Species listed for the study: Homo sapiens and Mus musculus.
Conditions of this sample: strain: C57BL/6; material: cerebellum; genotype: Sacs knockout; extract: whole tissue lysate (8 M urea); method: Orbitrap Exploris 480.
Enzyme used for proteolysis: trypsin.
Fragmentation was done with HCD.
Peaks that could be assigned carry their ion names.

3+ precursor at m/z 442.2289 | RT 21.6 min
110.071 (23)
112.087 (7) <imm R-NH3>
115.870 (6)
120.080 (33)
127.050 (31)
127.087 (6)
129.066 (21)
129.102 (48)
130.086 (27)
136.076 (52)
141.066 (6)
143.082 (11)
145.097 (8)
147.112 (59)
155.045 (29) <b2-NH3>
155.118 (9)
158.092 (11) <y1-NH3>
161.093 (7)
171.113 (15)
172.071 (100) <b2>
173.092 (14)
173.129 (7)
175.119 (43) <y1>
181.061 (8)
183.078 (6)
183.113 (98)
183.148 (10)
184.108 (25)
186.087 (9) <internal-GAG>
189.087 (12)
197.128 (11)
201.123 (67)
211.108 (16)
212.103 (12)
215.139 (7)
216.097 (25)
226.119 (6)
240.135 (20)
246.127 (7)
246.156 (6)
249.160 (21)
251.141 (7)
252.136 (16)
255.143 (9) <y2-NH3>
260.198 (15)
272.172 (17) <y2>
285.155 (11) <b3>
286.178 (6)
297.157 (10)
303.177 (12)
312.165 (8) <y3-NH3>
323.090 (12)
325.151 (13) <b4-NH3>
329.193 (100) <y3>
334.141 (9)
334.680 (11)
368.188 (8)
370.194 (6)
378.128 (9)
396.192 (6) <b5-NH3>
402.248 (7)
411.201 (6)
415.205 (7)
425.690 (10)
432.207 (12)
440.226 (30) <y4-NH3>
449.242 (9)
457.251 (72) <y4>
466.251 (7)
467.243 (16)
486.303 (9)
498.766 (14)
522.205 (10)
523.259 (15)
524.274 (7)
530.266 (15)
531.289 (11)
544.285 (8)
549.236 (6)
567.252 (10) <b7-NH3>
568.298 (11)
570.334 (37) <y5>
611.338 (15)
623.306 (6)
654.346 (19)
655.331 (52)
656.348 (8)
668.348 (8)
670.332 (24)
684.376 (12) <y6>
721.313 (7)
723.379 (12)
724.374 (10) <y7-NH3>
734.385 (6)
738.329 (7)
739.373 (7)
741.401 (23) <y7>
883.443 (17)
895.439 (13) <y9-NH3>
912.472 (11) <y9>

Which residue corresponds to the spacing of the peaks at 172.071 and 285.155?
The match is leucine or isoleucine (L/I): gap 113.084, residue mass 113.084.

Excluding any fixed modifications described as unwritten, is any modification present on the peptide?
Modifications to report: none.

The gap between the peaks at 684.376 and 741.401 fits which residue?
The separation is 57.025, consistent with glycine (G) at residue mass 57.021.

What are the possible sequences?
GNLGAGNGNLQGPR (0.99)

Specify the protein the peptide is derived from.
Matrin-3 (MATR3, P43243, Homo sapiens), residues 374 to 387 (shared; other genes: 2).

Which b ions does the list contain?
b2 and b3.

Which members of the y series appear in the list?
y1, y2, y3, y4, y5, y6, y7 and y9.